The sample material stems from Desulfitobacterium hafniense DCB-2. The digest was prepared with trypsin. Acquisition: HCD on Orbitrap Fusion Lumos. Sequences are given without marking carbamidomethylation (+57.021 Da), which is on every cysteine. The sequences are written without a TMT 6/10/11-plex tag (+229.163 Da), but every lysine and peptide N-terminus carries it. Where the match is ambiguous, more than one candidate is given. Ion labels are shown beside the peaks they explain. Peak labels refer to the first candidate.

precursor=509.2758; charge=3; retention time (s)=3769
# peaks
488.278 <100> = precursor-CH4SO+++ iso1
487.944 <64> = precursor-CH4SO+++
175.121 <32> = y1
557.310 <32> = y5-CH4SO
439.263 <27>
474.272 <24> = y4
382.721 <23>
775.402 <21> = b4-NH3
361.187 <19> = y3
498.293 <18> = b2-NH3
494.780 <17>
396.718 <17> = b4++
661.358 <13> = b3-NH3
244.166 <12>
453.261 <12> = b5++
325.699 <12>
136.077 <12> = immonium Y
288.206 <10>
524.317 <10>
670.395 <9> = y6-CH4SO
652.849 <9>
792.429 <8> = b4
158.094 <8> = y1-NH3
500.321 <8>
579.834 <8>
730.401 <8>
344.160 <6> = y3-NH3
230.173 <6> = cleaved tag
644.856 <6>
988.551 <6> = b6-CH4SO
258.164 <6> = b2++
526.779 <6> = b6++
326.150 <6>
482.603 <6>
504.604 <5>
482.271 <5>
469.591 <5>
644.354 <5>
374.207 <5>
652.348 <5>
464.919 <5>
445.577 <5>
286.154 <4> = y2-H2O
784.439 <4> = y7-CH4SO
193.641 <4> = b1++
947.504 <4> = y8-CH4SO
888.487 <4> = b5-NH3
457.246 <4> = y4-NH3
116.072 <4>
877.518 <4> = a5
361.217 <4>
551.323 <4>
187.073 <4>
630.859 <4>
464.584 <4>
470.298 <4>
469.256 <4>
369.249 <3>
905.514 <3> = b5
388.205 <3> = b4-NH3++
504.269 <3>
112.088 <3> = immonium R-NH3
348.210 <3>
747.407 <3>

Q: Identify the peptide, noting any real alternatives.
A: REYNLM[Oxidation]IGER (0.99)

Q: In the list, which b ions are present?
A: b1, b2, b4, b5 and b6.

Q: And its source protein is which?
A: Cell shape-determining protein MreB (mreB, B8FZ06), residues 193 to 202.

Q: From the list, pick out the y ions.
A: y1, y3 and y4.

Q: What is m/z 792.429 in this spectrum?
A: m/z 792.429 represents b4, namely the first 4 residues (REYN), charge 1+.